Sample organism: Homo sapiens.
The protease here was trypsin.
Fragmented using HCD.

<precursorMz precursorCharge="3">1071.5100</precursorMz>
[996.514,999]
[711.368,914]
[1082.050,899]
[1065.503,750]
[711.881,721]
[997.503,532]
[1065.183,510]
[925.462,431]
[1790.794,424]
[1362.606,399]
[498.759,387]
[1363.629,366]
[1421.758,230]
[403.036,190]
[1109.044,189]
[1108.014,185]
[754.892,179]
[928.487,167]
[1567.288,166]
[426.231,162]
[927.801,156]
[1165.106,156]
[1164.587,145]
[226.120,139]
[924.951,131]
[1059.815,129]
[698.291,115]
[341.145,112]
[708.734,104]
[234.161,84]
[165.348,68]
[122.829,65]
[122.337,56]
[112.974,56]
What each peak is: PNE internal = 341.145, y9^2 = 498.759, y13^2 = 711.368, y14^2 = 754.892, y17^2 = 924.951, y25^3 = 927.801, y9 = 996.514, b18^2 = 1065.503, y21^2 = 1164.587
Interpretation: [+42.0106]-EMEPLGWIHTQPNESPQLSPQDVTTHAK
ID confidence: possible
Observed mass: 3211.508 Da